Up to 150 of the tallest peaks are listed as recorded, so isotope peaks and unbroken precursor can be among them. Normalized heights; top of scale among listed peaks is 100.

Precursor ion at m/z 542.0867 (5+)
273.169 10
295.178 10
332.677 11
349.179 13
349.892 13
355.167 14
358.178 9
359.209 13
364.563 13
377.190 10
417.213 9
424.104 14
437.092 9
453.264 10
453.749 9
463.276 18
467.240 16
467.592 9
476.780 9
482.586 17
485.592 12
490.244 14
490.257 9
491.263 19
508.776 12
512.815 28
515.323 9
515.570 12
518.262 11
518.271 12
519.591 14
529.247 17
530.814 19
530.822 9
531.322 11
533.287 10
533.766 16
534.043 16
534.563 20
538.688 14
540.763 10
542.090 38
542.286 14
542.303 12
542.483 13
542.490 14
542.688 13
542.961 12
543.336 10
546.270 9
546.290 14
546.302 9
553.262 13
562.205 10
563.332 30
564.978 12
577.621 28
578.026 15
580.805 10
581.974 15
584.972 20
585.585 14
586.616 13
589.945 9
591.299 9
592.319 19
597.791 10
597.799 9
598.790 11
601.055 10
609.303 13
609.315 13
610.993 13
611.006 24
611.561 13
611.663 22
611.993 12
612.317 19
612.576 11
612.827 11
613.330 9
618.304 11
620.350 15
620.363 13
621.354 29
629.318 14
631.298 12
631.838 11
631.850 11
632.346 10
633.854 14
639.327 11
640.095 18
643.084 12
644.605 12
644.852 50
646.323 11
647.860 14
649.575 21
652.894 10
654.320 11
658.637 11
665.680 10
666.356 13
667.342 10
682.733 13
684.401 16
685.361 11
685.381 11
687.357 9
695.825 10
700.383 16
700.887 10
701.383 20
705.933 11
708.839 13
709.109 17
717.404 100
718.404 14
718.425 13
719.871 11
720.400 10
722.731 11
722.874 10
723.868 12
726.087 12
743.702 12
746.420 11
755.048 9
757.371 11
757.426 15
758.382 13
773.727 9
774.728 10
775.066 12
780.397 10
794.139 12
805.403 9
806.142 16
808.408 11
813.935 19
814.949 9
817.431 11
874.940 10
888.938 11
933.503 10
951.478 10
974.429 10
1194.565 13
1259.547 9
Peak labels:
563.332 y4
620.350 y5
717.404 y6
359.209 y6²⁺
530.814 y9²⁺
631.850 y11²⁺
700.383 y12²⁺
813.935 y14²⁺
610.993 y16³⁺
773.727 y21³⁺
490.257 y22⁵⁺
467.240 b9²⁺
1194.565 b11
597.791 b11²⁺
654.320 b12²⁺
722.874 b13²⁺
546.302 y4-NH3
639.327 b6-NH3
757.371 b14-H2O²⁺
538.688 prec-NH3⁵⁺
632.346 y11²⁺ isotope
700.887 y12²⁺ isotope
718.404 y6 isotope
Ranked matches:
  MKKGPNGYGFNLHSDKSKPGQFIR (0.90)
Molecular formula: C121H188N36O33S | Precursor mass error: +4.1 ppm | Intensity explained: 19% | Cleavages seen: 12 of 23 | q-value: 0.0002 | Protein match: Na(+)/H(+) exchange regulatory cofactor NHE-RF1 (Nherf1, P70441) | Residues: 152-175 | Precursor neutral mass: 2705.397 Da | Order not shown by the fragments: M1-K2, G4-Y8, S14-D15, K16-K18, Q21-R24

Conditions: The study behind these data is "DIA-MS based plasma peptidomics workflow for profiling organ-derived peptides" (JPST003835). Derived from Mus musculus. The experiment did not involve protease digestion of the sample. The measurements were made on timsTOF HT.